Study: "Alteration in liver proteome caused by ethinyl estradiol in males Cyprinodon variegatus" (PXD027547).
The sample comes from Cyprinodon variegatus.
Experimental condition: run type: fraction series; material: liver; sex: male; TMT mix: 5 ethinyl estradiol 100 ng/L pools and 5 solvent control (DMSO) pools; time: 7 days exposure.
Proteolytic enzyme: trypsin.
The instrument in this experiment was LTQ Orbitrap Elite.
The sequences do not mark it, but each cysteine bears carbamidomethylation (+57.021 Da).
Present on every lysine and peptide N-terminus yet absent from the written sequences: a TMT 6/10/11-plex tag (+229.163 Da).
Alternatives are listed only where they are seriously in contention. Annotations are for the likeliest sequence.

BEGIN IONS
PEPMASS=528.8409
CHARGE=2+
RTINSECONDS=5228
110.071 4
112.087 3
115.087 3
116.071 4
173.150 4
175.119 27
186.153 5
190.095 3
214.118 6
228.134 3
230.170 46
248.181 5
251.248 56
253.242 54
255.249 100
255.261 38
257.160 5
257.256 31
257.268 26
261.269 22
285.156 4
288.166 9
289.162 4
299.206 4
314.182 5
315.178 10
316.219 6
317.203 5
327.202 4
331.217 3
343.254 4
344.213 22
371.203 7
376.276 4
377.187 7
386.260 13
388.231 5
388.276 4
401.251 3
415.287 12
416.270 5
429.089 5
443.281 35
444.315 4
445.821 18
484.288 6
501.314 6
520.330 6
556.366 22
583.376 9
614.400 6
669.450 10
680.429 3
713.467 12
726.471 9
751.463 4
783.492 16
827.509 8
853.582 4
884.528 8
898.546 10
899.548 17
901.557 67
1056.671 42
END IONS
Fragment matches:
y1 +R: 175.119
y4 +GGV: 388.231
y5 +L: 501.314
y6 +I: 614.400
y7 +V: 713.467
b1 +N: 344.213
b2 +V: 443.281
b3 +I: 556.366
b4 +L: 669.450
b5 +G: 726.471
b6 +G: 783.492
y2-NH3: 257.160
y3-NH3: 314.182
y4-NH3: 371.203
y5-NH3: 484.288
a1: 316.219
a2: 415.287
p-NH3^2+: 520.330
p: 1056.671
internal GGV: 214.118
internal LGG: 228.134
internal LGGV: 327.202
immonium R-NH3: 112.087
tag ion: 230.170
Best hit: NVILGGVR
Confidence: 99%
Explained intensity: 35%
Backbone bonds with an ion: 7 of 7
Precursor neutral mass: 1055.667 Da
Residues whose order the peaks leave open: none